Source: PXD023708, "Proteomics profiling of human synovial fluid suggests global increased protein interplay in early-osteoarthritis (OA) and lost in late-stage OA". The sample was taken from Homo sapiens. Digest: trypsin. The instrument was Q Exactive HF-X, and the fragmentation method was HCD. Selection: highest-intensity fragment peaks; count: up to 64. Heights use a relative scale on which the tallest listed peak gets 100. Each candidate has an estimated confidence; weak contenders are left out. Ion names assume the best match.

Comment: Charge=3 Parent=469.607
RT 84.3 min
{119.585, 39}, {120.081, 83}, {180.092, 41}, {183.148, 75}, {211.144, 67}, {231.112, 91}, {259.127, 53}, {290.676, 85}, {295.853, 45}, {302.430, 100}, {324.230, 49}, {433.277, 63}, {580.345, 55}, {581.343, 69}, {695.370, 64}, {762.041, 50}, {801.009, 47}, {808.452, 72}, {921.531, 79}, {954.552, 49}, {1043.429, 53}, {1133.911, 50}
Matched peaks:
ion	m/z
y3	433.277
y4	580.345
y4²⁺	290.676
y5	695.370
y6	808.452
y7	921.531
b5-H2O	581.343
int(PI-CO)	183.148
int(PI)	211.144
int(PIL)	324.230
imm(F)	120.081
Rank 1: QFPILLDFK[+57.0215]TK
ID confidence: 0.45
Lower-ranked matches: QFPILLDFKTK[+57.0215] (confidence 0.30)
The doubt is over which residue is modified.
Observed mass: 1405.799 Da